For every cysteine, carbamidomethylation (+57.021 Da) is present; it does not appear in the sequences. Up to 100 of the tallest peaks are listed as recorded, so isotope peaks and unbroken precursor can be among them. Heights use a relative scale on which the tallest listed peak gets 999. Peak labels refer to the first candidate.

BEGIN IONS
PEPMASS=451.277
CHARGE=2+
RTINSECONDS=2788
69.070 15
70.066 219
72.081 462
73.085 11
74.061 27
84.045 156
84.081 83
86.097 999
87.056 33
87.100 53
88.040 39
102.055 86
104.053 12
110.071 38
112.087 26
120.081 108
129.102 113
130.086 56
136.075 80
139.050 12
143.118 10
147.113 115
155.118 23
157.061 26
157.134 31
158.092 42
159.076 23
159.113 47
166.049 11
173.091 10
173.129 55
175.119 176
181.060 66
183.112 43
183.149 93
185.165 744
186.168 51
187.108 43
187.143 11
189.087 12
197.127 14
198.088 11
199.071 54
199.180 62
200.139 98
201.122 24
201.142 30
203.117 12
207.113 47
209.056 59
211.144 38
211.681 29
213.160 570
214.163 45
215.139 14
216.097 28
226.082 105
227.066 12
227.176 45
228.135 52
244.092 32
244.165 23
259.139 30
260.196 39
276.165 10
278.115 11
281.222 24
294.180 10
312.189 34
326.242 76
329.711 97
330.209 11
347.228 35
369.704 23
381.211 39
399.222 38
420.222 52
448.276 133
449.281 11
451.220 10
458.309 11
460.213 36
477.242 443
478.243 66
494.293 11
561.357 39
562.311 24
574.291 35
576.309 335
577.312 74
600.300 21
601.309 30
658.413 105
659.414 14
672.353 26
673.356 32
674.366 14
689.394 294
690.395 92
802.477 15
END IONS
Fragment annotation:
- imm(L/I), 86.097
- a2, 185.165
- b2, 213.160
- imm(V), 72.081
- y5, 477.242
- y6, 576.309
- y7, 689.394
- y1, 175.119
- y7+i, 690.395
- b3, 326.242
- y6+i, 577.312
- y5+i, 478.243
- internal LL-CO, 199.180
- imm(L/I)+i, 87.100
- y4, 420.222
- a2+i, 186.168
- b2+i, 214.163
- internal LL, 227.176
- y1-NH3, 158.092
- y5-NH3, 460.213
- y2-NH3, 259.139
- imm(T), 74.061
- imm(R-NH3), 112.087
- y8, 802.477
- internal ST, 189.087
- imm(V)+i, 73.085
- y2, 276.165
Peptide: VLLVGGSTR
How sure: likely, 75%
Also possible: VILVGGSTR, unlikely, 20%

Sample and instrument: Conditions of this sample: organism: human gut metagenome; material: feces. The digesting enzyme was trypsin. The experiment used Q Exactive HF as its mass spectrometer.